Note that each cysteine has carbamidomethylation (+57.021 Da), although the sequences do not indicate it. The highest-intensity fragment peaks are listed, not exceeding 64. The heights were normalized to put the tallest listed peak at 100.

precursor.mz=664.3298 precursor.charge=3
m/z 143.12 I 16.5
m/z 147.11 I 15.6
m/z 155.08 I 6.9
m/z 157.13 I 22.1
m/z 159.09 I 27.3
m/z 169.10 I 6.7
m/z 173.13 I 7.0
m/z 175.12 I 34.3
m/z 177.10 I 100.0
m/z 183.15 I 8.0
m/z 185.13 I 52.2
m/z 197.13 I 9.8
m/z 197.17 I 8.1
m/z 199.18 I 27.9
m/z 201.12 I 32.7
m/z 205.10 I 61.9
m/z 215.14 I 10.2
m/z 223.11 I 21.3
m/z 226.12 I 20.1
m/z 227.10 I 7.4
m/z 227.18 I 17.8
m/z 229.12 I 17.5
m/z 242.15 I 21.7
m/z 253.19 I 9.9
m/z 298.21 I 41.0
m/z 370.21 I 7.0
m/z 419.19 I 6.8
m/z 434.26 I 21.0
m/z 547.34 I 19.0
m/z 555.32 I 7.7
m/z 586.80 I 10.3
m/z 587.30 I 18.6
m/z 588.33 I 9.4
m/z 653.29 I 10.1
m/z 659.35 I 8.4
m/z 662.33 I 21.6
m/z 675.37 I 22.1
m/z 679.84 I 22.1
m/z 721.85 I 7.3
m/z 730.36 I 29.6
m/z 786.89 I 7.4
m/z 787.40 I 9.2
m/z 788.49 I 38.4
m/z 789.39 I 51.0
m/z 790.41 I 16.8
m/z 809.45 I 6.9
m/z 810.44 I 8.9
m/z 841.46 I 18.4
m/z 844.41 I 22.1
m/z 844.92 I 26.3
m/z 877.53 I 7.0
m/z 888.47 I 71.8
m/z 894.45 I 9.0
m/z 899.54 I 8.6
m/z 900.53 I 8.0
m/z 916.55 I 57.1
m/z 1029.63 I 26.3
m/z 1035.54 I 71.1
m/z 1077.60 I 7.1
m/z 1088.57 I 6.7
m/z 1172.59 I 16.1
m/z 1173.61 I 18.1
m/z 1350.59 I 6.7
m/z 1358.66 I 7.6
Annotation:
175.12  y1
588.33  y4
675.37  y5
789.39  y6
888.47  y7
1035.54  y8
1172.59  y9
586.80  y9^2+
1358.66  y11
679.84  y11^2+
730.36  y12^2+
786.89  y13^2+
844.41  y14^2+
205.10  b2
419.19  b4
844.92  b15^2+
721.85  y12-NH3^2+
177.10  a2
197.13  internal IT-H2O
201.12  internal DI-CO
215.14  internal IT
229.12  internal DI
159.09  imm(W)
Suggested sequence: GFVDITGEHFVNSWVQR [firm, 99%]
Modifications: none; Calculated monoisotopic mass: 1989.9697 Da; Backbone bonds with an ion: 13 of 16; Measured neutral mass: 1989.968 Da; Order not shown by the fragments: G1-F2, G7-E8, W14-V15

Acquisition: Derived from Homo sapiens. Sample conditions: material: colon mucosa biopsy (sigmoid); clinical group: ulcerative colitis (non-inflamed tissue); method: nanoLC C18, Q Exactive Plus, positive DDA, label-free. The proteins were cleaved with trypsin. Precursors were fragmented using HCD.